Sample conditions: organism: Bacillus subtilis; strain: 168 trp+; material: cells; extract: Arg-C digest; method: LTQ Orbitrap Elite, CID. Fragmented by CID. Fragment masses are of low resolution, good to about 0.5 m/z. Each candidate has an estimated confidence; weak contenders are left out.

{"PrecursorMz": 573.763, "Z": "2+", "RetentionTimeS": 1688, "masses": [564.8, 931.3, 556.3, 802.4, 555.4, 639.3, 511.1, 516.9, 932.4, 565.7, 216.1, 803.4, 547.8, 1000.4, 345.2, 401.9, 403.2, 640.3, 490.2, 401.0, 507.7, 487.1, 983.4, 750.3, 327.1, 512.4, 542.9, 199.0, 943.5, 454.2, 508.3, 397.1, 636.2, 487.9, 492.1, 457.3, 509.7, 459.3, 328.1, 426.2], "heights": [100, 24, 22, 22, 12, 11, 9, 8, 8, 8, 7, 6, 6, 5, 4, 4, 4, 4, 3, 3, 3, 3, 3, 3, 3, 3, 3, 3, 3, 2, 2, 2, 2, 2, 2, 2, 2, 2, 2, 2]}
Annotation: 397.1 (y3), 511.1 (y4), 639.3 (y5), 802.4 (y6), 931.3 (y7), 516.9 (y8²⁺), 216.1 (b2), 345.2 (b3), 636.2 (b5), 750.3 (b6), 1000.4 (b8), 199.0 (b2-NH3), 327.1 (b3-H2O), 490.2 (b4-H2O), 983.4 (b8-NH3), 564.8 (precursor-H2O²⁺), 640.3 (y5 13C), 803.4 (y6 13C), 932.4 (y7 13C)
Plausible peptides:
1. NTEYQNHIQ [0.99]
Modifications: none; Calculated mass: 1145.5102 Da; Bond coverage: 7 of 8; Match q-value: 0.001; Observed mass: 1145.511 Da